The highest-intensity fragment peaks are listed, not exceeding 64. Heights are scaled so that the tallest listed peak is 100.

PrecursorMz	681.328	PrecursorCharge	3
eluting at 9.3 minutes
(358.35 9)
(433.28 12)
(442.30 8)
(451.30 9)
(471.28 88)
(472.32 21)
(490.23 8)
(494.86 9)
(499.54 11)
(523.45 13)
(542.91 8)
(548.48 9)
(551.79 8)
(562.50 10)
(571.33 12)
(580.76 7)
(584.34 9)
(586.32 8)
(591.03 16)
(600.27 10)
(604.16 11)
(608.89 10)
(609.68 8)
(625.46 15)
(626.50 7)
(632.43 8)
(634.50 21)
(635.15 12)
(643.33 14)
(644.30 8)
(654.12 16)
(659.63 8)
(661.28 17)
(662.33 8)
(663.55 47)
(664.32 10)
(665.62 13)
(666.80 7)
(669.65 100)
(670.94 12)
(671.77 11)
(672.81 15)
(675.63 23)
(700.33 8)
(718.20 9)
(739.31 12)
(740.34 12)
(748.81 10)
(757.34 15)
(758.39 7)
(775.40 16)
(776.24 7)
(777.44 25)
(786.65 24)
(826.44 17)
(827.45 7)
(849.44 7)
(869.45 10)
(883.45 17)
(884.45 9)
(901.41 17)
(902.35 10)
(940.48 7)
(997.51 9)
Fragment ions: none made
Suggested sequence: none found

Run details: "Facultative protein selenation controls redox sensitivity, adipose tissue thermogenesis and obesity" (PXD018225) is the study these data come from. Sample origin: Mus musculus. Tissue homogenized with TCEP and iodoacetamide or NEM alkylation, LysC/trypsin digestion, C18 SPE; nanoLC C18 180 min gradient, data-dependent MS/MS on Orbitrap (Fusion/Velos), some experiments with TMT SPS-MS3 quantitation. Enzyme: trypsin. Acquired on LTQ Orbitrap Velos with CID. The fragment scans are low resolution (about ±0.5 m/z).